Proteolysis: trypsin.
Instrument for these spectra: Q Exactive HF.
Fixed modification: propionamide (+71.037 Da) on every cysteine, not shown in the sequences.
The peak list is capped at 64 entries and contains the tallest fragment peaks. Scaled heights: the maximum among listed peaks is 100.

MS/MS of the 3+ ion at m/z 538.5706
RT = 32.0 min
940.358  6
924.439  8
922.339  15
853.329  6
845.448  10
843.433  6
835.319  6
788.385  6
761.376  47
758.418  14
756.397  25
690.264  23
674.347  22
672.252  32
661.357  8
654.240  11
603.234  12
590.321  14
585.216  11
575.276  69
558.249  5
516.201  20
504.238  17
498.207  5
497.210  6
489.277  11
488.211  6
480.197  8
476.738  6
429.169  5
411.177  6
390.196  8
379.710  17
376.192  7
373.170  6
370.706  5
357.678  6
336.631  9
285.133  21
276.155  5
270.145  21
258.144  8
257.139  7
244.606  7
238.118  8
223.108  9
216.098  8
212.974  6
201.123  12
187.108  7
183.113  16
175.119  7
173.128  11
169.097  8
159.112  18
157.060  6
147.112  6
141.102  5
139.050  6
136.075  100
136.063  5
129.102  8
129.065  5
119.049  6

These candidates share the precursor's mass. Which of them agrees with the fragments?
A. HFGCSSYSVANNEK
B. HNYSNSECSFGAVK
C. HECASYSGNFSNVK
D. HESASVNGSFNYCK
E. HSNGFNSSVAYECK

(A)
Matched b and y ions stand at 14 for A, 2 for B, 1 for C, 2 for D and 1 for E.

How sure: 99%
Peak assignments: 147.112 y1; 276.155 y2; 390.196 y3; 504.238 y4; 575.276 y5; 674.347 y6; 761.376 y7; 924.439 y8; 285.133 b2; 516.201 b4; 603.234 b5; 690.264 b6; 853.329 b7; 940.358 b8; 129.102 y1-H2O; 258.144 y2-H2O; 373.170 y3-NH3; 558.249 y5-NH3; 585.216 b5-H2O; 672.252 b6-H2O; 336.631 b6-H2O²⁺; 835.319 b7-H2O; 257.139 a2; 159.112 int. SV-CO; 169.097 int. SV-H2O; 187.108 int. SV; 429.169 int. ANNE; 136.075 Imm-Y